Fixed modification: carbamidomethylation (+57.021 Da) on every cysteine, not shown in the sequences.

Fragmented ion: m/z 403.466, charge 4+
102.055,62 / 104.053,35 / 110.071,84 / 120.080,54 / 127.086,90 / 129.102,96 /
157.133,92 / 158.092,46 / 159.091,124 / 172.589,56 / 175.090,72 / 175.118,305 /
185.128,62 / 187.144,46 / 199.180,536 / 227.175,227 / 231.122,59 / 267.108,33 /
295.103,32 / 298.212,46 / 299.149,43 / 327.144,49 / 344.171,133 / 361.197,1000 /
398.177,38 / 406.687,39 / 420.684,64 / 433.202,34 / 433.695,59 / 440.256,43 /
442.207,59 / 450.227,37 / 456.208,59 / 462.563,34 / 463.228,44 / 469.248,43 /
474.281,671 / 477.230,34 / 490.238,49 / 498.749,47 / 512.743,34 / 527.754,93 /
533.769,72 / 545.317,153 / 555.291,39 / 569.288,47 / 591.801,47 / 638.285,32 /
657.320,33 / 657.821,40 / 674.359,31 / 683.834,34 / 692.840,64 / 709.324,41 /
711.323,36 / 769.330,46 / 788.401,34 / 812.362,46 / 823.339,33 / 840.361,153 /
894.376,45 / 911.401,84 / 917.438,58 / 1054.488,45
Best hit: LLAMKHENEALWR
How sure: near certain, 99%
PTMs: none | Share of listed intensity explained: 70% | Bonds covered: 11 of 12 | From protein: Heat shock factor protein 1 (HSF1, Q00613) | Location: 158-170 | Protein's organism: Homo sapiens | Measured neutral mass: 1609.835 Da | Order not shown by the fragments: none
Peaks accounted for: y1 at 175.118, y2 at 361.197, y3 at 474.281, y4 at 545.317, y5 at 674.359, y6 at 788.401, y7 at 917.438, y8++ at 527.754, y9++ at 591.801, y10++ at 657.320, y11++ at 692.840, b2 at 227.175, b3 at 298.212, b8++ at 469.248, b9++ at 533.769, b10++ at 569.288, y1-NH3 at 158.092, y2-NH3 at 344.171, y2-NH3++ at 172.589, y11-H2O++ at 683.834, a2 at 199.180, internal LA-CO at 157.133, internal LA at 185.128, internal HE at 267.108, immonium E at 102.055, immonium M at 104.053, immonium H at 110.071, immonium W at 159.091, y10++ isotope at 657.821

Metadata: Sample source (organism): Homo sapiens. Conditions of this sample: extract: whole proteome; method: triplex SILAC (light/medium/heavy), basic reversed-phase fractionation, Q Exactive; silac mix: light lenalidomide 1 uM, medium lenalidomide 10 uM, heavy DMSO; fraction: 15. Proteins were cut into peptides with trypsin. For these spectra the fragmentation method was HCD.